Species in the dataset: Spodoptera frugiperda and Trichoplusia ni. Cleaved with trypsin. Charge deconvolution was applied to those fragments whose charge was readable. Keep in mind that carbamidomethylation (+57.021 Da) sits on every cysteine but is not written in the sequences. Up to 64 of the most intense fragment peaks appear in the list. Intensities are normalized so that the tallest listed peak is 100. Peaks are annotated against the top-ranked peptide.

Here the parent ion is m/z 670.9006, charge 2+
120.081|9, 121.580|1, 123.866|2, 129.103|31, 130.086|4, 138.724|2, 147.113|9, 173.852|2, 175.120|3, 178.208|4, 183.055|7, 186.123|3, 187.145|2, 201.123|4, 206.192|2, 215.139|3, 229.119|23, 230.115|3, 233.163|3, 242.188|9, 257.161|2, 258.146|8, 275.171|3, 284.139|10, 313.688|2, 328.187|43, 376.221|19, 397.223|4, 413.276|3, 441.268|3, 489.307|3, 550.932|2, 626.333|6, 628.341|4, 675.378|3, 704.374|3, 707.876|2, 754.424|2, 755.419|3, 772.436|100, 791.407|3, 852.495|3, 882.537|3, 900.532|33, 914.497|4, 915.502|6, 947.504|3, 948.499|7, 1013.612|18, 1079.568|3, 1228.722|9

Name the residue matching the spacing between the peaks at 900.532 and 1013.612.
The two peaks differ by 113.080; this matches leucine or isoleucine (L/I), residue mass 113.084.

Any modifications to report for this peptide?
No, none.

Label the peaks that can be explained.
147.113 y1, 275.171 y2, 376.221 y3, 489.307 y4, 675.378 y5, 772.436 y6, 900.532 y7, 1013.612 y8, 229.119 b2, 328.187 b3, 441.268 b4, 852.495 b7, 129.103 y1-H2O, 130.086 y1-NH3, 257.161 y2-H2O, 258.146 y2-NH3, 754.424 y6-H2O, 755.419 y6-NH3, 201.123 a2, 413.276 a4, 187.145 internal IT-CO, 215.139 internal IT, 230.115 internal TQ, 242.188 internal LK, 284.139 internal PW, 397.223 internal PWI, 626.333 internal PWITQ

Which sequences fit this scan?
LDVLKPWITQK
ID confidence: confident

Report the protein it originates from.
Serine/arginine repetitive matrix protein 1 (LOC126911927, A0A9R0EZM4, Spodoptera frugiperda), residues 43 to 53 (shared; other genes: 1).

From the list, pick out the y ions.
y1, y2, y3, y4, y5, y6, y7 and y8.